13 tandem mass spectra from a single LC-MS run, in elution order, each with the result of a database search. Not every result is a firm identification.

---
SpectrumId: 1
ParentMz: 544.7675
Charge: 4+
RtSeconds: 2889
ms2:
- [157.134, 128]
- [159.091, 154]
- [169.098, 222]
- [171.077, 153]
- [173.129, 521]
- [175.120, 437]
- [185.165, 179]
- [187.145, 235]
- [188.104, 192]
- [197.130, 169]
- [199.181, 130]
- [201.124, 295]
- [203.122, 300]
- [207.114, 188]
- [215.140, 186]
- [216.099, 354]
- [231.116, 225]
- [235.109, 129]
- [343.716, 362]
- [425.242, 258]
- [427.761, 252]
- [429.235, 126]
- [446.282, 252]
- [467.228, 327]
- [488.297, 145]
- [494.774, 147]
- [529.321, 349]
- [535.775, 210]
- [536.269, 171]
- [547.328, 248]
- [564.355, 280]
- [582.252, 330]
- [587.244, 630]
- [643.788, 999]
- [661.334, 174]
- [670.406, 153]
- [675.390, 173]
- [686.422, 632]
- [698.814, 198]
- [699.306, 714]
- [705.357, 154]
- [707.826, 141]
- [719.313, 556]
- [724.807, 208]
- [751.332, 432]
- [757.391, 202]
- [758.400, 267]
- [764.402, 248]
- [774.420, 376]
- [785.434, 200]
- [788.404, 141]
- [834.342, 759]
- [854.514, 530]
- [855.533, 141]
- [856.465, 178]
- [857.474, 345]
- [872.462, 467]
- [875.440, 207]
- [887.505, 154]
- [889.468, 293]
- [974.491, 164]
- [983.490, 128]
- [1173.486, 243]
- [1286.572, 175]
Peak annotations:
y1 175.120
y3 467.228
y4 582.252
y5 719.313
y6 834.342
y9 1173.486
y9++ 587.244
y10 1286.572
y10++ 643.788
y11++ 707.826
y12++ 751.332
b4 446.282
b5 547.328
b6 675.390
y11-H2O++ 698.814
y11-NH3++ 699.306
b5-H2O 529.321
b8-H2O 872.462
int QS-CO 188.104
int QS 216.099
Possible sequences:
1) KLGFTQSQID(-18.01)EIDHDYER [55%]
2) KLGFTQSQIDE(-18.01)IDHDYER [30%]
These differ only in where the modification sits.
Source protein: Receptor-interacting serine/threonine-protein kinase 1 (RIPK1, Q13546)

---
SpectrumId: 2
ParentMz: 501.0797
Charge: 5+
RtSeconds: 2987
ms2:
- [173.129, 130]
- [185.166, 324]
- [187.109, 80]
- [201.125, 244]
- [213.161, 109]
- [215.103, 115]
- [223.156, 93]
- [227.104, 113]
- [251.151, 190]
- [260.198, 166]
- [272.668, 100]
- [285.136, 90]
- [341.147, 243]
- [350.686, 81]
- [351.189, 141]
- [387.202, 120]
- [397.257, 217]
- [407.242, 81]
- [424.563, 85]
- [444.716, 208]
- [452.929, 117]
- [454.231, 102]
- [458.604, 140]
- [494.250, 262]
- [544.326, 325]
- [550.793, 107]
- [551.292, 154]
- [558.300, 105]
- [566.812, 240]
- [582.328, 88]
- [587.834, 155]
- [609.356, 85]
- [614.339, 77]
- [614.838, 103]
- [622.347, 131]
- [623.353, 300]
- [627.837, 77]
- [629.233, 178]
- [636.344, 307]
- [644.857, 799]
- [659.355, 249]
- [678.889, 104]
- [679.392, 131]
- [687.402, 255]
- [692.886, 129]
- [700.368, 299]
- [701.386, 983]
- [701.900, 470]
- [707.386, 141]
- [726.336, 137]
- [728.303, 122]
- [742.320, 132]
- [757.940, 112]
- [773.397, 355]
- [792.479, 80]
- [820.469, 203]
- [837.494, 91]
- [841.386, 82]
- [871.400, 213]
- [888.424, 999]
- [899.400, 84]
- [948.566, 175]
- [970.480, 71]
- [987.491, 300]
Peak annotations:
y2 260.198
y3 397.257
y4 544.326
y4++ 272.668
y5 659.355
y6 773.397
y6++ 387.202
y7 888.424
y7++ 444.716
y8 987.491
y8++ 494.250
y9++ 550.793
b4 407.242
b6 707.386
b7 820.469
b8 948.566
b10++ 587.834
b11++ 644.857
b13++ 757.940
y7-NH3 871.400
b11-NH3++ 636.344
b12-NH3++ 692.886
a6 679.392
a7 792.479
int VI-CO 185.166
int VD-CO 187.109
int VI 213.161
int VD 215.103
int IH-CO 223.156
int PE 227.104
int IH 251.151
int FH 285.136
int PEN 341.147
int PENI 454.231
int IHK(+57.02)D 551.292
Possible sequences:
1) GVIHK(+57.02)DLKPENILVDNDFHIK [50%]
2) (+57.02)-GVIHKDLKPENILVDNDFHIK [15%]
3) GVIH(+57.02)KDLKPENILVDNDFHIK [5%]
4) GVIHKD(+57.02)LKPENILVDNDFHIK [5%]
5) none of these [25%]
These differ only in where the modification sits.

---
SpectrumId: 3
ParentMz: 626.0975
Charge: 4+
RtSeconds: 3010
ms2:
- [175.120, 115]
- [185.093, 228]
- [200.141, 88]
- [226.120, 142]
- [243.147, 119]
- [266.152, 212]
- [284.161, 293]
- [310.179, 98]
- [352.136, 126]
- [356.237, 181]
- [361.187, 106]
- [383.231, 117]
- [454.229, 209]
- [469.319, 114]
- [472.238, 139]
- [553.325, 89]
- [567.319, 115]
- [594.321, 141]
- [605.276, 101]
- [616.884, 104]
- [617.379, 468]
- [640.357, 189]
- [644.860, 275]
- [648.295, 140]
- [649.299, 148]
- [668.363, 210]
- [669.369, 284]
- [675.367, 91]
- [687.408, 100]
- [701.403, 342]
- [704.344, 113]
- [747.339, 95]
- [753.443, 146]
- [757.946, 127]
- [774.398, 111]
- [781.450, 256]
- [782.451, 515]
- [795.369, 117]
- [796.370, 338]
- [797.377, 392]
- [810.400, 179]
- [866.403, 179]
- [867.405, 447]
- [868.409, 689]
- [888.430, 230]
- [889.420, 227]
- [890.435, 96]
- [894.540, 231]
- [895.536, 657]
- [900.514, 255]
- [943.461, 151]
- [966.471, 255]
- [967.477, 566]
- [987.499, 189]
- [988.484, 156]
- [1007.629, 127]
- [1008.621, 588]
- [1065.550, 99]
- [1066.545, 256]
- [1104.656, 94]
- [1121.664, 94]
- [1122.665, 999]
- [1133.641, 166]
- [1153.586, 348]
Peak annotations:
y7 888.430
y8 987.499
b11++ 644.860
b12++ 701.403
b13++ 757.946
Possible sequences:
1) GVIHKDLK(+57.02)PENILVDNDFHIK [10%]
2) GVIHK(+57.02)DLKPENILVDNDFHIK [10%]
3) GVIH(+57.02)KDLKPENILVDNDFHIK [10%]
4) none of these [70%]
These differ only in where the modification sits.

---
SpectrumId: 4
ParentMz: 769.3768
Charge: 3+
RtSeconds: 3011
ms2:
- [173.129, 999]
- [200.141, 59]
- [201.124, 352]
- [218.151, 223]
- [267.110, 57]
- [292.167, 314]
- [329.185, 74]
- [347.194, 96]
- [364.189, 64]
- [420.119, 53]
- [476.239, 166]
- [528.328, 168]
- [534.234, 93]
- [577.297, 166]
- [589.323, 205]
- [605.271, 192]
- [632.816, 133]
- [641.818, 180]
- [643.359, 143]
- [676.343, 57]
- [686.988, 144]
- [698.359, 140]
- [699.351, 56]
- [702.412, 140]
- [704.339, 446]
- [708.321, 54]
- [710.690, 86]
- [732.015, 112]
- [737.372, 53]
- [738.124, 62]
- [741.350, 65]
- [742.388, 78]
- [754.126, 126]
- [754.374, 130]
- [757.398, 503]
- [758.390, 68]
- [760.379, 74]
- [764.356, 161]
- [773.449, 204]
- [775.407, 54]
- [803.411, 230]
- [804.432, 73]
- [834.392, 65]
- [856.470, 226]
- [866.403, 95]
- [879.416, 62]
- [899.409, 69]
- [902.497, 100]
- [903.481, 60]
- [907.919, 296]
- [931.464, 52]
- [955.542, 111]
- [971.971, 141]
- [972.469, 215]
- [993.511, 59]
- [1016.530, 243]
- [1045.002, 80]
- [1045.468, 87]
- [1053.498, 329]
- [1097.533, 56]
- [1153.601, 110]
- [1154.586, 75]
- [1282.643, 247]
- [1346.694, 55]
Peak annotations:
y2 218.151
y3 347.194
y4 476.239
y5 589.323
y6 702.412
y7 773.449
y8 902.497
y9 1016.530
y10 1153.601
y10++ 577.297
y11 1282.643
y11++ 641.818
y12++ 698.359
y15++ 879.416
y16++ 907.919
y17++ 971.971
y18++ 1053.498
b2 201.124
b3 364.189
b18++ 1045.002
y2-H2O 200.141
y3-H2O 329.185
y11-H2O++ 632.816
y16-NH3++ 899.409
b7-H2O 742.388
a2 173.129
int EH 267.110
int YK 292.167
int GPNC(+47.98) 420.119
y17++ isotope 972.469
Possible sequences:
1) TVYKGPNC(+47.98)IEHNEALLEEAK [85%]
2) none of these [15%]
Mods: trioxidation on C8
Error: +8.2 ppm
Explained intensity: 58%
Cleavages seen: 15 of 19
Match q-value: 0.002
Source protein: Receptor-interacting serine/threonine-protein kinase 1 (RIPK1, Q13546)

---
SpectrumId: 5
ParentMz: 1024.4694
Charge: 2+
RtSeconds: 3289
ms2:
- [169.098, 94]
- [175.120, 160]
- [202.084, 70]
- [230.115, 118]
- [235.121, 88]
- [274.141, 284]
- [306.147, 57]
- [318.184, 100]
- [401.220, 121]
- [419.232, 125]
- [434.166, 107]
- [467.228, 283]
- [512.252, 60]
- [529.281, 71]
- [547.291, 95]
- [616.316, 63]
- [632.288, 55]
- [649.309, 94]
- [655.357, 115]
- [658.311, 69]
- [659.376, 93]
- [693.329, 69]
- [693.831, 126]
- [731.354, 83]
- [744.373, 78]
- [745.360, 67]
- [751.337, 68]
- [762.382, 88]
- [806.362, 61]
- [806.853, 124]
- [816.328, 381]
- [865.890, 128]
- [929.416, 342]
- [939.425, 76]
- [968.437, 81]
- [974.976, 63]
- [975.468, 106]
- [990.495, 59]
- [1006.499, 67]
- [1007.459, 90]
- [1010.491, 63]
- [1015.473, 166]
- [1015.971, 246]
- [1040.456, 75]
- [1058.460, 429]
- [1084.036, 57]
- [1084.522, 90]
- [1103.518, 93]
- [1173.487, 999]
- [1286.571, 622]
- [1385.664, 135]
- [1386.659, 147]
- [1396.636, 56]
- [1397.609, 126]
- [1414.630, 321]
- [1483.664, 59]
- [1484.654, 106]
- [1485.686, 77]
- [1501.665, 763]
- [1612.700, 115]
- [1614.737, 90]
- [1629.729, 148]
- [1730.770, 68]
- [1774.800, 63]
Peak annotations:
y1 175.120
y3 467.228
y6 816.328
y7 929.416
y8 1058.460
y9 1173.487
y10 1286.571
y11 1414.630
y12 1501.665
y12++ 751.337
y13 1629.729
y14 1730.770
y14++ 865.890
y15++ 939.425
b3 318.184
b4 419.232
b5 547.291
b7 762.382
b9 990.495
y8-H2O 1040.456
y11-NH3 1397.609
y12-H2O 1483.664
y13-NH3 1612.700
y13-H2O++ 806.362
y13-NH3++ 806.853
b4-H2O 401.220
b5-H2O 529.281
b6-H2O 616.316
b7-H2O 744.373
b7-NH3 745.360
prec-H2O++ 1015.473
prec-NH3++ 1015.971
int TQ 230.115
int GFT 306.147
Possible sequences:
1) LGFTQSQIDEID(-18.01)HDYER [45%]
2) LGFTQSQIDEIDHD(-18.01)YER [45%]
These differ only in where the modification sits.
Source protein: Receptor-interacting serine/threonine-protein kinase 1 (RIPK1, Q13546)

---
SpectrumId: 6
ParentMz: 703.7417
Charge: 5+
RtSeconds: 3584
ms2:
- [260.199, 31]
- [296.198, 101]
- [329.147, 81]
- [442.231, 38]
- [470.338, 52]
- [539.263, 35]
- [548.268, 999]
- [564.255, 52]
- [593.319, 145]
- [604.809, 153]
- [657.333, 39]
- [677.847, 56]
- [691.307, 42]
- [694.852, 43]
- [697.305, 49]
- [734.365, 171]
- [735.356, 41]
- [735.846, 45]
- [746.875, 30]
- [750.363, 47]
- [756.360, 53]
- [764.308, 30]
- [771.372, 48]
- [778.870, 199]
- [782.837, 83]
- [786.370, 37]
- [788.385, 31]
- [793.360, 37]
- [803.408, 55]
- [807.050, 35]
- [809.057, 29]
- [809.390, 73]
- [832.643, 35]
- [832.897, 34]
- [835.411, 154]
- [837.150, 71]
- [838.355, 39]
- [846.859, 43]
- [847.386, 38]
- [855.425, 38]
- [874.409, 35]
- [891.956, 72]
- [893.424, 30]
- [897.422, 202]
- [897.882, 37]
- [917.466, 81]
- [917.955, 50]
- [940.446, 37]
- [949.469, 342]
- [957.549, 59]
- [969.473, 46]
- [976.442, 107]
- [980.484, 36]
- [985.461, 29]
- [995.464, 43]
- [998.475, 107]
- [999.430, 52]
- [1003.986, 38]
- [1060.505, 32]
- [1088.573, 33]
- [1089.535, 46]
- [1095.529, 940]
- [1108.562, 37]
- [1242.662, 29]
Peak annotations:
y6 756.360
y7 855.425
y8 969.473
y12++ 735.846
y13++ 793.360
y20+++ 809.390
y25+++ 985.461
b9 976.442
b10 1089.535
b19-H2O++ 1095.529
Possible sequences:
1) GIDFKEDGNILGHKLEYN(+0.98)YNSHNVYIM(+15.99)ADK [40%]
2) GIDFKEDGNILGHKLEYNYNSHNVYIM(+15.99)ADK selected as M+1 [30%]
3) GIDFKEDGNILGHKLEYNYN(+0.98)SHNVYIM(+15.99)ADK [5%]
4) none of these [25%]

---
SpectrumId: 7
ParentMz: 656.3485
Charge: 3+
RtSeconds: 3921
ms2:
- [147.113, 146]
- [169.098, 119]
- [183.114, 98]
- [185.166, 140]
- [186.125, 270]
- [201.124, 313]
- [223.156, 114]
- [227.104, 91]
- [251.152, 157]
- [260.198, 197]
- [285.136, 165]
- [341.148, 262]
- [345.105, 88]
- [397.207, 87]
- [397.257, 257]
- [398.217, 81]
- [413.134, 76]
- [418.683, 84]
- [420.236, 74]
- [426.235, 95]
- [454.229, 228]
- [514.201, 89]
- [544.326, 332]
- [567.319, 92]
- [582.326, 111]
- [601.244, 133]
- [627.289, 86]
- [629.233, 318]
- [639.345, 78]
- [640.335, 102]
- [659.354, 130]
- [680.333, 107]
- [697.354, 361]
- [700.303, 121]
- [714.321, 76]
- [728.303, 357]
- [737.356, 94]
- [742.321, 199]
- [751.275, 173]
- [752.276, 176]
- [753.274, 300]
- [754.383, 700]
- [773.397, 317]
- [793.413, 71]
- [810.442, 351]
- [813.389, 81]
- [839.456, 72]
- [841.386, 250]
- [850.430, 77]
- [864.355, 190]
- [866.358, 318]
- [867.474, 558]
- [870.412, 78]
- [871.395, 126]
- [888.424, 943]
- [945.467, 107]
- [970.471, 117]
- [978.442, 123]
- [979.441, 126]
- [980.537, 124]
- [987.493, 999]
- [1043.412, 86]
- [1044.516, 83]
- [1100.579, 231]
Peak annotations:
y1 147.113
y2 260.198
y3 397.257
y4 544.326
y5 659.354
y6 773.397
y7 888.424
y8 987.493
y9 1100.579
b5 640.335
b6 754.383
b8 980.537
y7-H2O 870.412
y7-NH3 871.395
y8-NH3 970.471
b3-NH3 397.207
b6-NH3 737.356
b7-NH3 850.430
a2 201.124
int HI-CO 223.156
int PE 227.104
int HI 251.152
int FH 285.136
int PEN 341.148
int DND 345.105
int FHI 398.217
int PENI 454.229
int PENIL 567.319
Possible sequences:
1) DLK(+57.02)PENILVDNDFHIK [50%]
2) (+57.02)-DLKPENILVDNDFHIK [15%]
3) none of these [35%]
These differ only in where the modification sits.

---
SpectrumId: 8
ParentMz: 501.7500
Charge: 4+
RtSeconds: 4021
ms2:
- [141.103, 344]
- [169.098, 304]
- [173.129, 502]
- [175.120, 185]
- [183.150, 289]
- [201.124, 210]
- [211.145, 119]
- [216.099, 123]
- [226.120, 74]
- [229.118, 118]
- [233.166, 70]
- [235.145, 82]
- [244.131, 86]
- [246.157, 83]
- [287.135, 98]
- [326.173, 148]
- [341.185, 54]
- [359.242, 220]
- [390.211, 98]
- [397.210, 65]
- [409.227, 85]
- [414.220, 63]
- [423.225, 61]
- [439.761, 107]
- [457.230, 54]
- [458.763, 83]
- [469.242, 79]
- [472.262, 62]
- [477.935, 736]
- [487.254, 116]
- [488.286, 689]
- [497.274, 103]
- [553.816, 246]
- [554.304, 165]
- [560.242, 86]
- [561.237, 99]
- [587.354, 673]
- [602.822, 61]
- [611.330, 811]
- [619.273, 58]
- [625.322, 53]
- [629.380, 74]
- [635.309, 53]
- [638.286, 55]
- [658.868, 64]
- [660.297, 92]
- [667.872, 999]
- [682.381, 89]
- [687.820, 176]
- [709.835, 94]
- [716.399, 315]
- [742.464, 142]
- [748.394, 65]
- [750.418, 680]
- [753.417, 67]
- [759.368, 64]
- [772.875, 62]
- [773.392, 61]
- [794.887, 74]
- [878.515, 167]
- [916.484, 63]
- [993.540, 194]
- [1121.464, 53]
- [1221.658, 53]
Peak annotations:
y1 175.120
y3 390.211
y9++ 560.242
y11++ 660.297
y12++ 709.835
y13++ 759.368
y14++ 794.887
b2 201.124
b5 487.254
b5-H2O 469.242
a2 173.129
Possible sequences:
1) TVTNAVVTVPAYFNDSQR, carrying a sodium ion in place of a proton (+21.982 Da) at an undetermined site [40%]
2) none of these [60%]

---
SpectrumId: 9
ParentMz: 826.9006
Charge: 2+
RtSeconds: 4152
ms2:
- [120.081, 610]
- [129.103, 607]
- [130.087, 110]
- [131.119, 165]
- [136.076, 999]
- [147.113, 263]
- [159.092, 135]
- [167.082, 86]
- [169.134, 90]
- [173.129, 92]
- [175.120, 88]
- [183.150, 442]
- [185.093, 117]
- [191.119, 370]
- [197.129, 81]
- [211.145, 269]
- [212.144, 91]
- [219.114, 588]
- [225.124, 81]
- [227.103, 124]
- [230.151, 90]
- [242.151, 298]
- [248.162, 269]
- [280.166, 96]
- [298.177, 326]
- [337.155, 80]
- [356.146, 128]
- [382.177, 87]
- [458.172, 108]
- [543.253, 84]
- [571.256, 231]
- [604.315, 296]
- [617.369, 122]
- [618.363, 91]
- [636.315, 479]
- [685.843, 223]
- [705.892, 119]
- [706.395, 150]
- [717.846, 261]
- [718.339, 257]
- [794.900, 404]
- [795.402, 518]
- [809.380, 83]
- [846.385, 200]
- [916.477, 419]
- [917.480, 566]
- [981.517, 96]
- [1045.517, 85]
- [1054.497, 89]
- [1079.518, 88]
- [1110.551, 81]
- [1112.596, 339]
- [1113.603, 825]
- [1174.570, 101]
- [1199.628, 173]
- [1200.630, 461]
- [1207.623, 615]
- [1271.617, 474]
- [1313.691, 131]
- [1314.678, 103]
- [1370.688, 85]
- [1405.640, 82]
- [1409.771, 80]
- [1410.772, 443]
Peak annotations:
y1 147.113
y2 248.162
y9 1045.517
y10 1174.570
y11 1271.617
y11++ 636.315
y12++ 717.846
b2 219.114
b3 382.177
b12 1405.640
y1-H2O 129.103
y1-NH3 130.087
y2-H2O 230.151
y11-CH4SO 1207.623
y11-CH4SO++ 604.315
y12-CH4SO 1370.688
y12-CH4SO++ 685.843
a2 191.119
prec-CH4SO++ 794.900
imm F 120.081
imm Y 136.076
prec-CH4SO++ isotope 795.402
Possible sequences:
1) AFYPEEISSM(+15.99)VLTK plus a sodium ion in place of a proton (+21.982 Da), site not determined [40%]
2) none of these [60%]

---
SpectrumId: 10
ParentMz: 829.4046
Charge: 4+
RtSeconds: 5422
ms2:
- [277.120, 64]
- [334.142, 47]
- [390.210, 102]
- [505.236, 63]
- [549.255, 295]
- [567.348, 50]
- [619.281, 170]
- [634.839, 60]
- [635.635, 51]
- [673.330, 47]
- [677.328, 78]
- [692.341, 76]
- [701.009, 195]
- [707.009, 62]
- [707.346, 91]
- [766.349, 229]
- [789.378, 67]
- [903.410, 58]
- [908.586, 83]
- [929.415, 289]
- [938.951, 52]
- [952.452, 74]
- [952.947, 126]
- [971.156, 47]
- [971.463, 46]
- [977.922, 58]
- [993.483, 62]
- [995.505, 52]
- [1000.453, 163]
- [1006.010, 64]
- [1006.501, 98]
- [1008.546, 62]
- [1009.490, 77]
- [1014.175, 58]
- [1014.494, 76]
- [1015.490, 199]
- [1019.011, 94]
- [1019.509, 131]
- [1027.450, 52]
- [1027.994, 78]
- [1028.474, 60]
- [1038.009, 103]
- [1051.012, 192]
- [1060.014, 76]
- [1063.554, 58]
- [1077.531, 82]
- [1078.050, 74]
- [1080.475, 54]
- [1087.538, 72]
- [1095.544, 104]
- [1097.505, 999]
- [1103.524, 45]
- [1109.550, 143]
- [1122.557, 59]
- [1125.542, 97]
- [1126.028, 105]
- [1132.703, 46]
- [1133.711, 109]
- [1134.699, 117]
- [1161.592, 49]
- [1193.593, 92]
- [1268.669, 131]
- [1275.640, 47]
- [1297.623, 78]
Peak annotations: no assignments
Possible sequences: unassigned

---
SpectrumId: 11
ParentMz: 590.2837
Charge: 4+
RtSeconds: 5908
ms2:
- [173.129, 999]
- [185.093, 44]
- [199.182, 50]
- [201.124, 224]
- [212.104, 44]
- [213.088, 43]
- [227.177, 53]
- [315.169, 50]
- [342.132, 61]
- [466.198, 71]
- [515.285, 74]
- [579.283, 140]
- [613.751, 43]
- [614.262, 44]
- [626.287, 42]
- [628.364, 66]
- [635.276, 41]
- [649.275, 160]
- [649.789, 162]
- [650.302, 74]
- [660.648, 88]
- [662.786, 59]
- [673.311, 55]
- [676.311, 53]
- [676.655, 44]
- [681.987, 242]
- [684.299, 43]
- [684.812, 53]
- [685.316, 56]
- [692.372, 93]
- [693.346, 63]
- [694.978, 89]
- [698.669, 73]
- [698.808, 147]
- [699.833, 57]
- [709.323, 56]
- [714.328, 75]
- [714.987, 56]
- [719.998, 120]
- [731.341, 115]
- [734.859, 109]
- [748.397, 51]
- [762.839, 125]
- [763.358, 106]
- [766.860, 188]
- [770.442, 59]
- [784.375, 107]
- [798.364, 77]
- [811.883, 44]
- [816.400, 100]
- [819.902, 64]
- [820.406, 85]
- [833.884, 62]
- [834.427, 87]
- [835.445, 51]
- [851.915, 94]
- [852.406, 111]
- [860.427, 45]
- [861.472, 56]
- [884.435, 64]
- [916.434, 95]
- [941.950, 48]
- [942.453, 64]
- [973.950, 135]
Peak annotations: no assignments
Possible sequences: unknown

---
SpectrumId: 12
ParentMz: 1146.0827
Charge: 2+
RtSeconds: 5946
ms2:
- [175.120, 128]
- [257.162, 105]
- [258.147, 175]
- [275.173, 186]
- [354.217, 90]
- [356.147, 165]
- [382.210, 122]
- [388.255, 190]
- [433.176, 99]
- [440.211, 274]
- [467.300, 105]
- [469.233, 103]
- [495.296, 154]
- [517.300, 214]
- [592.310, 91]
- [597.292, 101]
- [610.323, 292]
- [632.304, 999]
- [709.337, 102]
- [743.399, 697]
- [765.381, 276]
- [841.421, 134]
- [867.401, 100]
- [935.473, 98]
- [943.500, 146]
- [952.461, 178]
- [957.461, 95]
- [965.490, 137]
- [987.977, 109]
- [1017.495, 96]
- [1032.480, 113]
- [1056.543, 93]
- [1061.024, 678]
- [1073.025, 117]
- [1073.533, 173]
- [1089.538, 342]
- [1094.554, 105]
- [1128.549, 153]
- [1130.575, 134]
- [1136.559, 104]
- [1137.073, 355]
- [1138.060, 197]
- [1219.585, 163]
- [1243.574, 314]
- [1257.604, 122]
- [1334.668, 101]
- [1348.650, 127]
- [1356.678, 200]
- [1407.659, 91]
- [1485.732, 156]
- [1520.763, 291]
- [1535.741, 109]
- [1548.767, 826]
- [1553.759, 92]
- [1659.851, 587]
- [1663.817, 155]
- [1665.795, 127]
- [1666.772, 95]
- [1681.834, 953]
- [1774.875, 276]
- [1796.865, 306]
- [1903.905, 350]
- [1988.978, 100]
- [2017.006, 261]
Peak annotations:
y2 275.173
y3 388.255
y4 517.300
y6 743.399
y8 943.500
y11 1334.668
y12 1485.732
y14 1681.834
y14++ 841.421
y15 1796.865
y19++ 1061.024
y20++ 1089.538
b5 382.210
b6 495.296
b7 610.323
b10 957.461
b11 1056.543
b12 1219.585
b13 1348.650
b15 1548.767
b17 1774.875
b18 1903.905
b19 2017.006
y2-H2O 257.162
y2-NH3 258.147
y14-H2O 1663.817
b7-H2O 592.310
a5 354.217
a6 467.300
a15 1520.763
prec-H2O++ 1137.073
int PEE 356.147
int LPEE 469.233
int PEELQ 597.292
Possible sequences:
1) LGPGGLDPVEVYESLPEELQK with a sodium ion in place of a proton (+21.982 Da); the site is not settled [90%]
Source protein: Hsp90 co-chaperone Cdc37 (CDC37, Q16543)

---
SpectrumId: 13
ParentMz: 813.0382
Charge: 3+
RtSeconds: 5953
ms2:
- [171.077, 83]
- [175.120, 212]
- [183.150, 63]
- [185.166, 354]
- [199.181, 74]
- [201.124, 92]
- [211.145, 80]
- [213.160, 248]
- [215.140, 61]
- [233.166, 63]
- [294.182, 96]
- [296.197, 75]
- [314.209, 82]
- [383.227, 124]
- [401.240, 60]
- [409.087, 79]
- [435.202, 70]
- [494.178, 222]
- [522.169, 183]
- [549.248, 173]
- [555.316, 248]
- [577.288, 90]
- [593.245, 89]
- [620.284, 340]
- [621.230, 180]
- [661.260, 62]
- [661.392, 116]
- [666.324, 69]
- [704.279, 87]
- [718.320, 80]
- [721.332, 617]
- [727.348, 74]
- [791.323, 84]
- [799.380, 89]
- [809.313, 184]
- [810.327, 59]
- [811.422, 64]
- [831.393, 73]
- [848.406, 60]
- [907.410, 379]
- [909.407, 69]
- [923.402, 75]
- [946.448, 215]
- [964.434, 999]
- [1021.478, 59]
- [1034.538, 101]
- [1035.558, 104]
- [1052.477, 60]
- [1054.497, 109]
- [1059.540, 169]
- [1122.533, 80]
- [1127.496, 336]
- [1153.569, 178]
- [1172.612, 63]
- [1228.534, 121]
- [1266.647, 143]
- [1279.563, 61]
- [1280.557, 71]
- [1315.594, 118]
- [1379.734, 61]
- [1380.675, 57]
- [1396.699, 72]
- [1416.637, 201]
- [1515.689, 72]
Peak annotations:
y1 175.120
y3 435.202
y4 549.248
y5 620.284
y6 721.332
y7 907.410
y8 964.434
y9 1127.496
y10 1228.534
y11 1315.594
y12 1416.637
y13 1515.689
b2 213.160
b3 314.209
b4 401.240
b7 809.313
b9 1021.478
b10 1122.533
b3-H2O 296.197
b4-H2O 383.227
a2 185.166
int VT 201.124
int PC(+47.98)C(+57.02) 409.087
int PC(+47.98)C(+57.02)I 522.169
Possible sequences:
1) LVTSPC(+47.98)C(+57.02)IVTSTYGWTANMER [85%]
2) none of these [15%]
Mods: trioxidation on C6 and carbamidomethylation on C7
Error: +6.9 ppm
Explained intensity: 58%
Cleavages seen: 16 of 20
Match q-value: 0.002
Source protein: Heat shock protein HSP 90-alpha (HSP90AA1, P07900)

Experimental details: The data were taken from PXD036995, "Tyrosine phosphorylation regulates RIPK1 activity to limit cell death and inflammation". Organism(s): Homo sapiens. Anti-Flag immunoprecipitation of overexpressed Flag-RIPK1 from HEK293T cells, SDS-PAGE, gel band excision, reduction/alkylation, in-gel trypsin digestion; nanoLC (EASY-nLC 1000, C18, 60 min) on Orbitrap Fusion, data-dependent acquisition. Sample conditions: strain: HEK293T; material: cells; genotype: overexpression of Flag-tagged human RIPK1; treatment: anti-Flag pull-down of Flag-RIPK1; extract: anti-Flag immunoprecipitate, in-gel tryptic digest. The enzyme used for digestion was trypsin. Run on Orbitrap Fusion, fragmented with HCD.